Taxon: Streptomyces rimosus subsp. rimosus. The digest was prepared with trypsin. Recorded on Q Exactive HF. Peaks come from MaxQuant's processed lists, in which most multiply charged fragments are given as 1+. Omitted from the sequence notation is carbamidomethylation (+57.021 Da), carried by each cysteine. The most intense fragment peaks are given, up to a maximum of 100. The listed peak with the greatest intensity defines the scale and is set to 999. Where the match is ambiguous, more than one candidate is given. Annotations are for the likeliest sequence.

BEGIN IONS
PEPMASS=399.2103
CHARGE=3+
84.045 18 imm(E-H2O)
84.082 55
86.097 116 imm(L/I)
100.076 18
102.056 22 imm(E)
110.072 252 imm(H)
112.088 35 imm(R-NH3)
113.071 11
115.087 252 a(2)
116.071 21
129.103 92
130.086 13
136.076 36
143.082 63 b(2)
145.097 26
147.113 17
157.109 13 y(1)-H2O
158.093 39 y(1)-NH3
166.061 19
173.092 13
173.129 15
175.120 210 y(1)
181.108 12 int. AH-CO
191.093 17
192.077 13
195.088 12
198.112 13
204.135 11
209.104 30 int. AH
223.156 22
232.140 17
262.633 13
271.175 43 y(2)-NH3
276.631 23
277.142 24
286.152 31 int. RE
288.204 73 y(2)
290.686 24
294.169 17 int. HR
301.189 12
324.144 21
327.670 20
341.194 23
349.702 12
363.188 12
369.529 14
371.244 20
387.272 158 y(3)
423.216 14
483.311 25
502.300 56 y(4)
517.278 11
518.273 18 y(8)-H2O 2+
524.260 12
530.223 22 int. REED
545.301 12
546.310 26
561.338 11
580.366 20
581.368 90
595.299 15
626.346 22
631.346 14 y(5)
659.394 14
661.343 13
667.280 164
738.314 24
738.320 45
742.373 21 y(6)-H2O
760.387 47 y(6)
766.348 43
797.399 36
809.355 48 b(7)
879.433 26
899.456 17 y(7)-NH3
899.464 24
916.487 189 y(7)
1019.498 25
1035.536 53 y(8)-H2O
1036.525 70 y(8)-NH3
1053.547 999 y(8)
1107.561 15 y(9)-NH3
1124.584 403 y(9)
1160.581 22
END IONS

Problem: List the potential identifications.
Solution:
1) AAHREEDVLR - almost certain

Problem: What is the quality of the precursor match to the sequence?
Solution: Theoretical m/z 399.2108; mass error -1.2 ppm.

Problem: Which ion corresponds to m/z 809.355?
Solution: What appears at m/z 809.355 is b(7), namely the first 7 residues (AAHREED), charge 1+.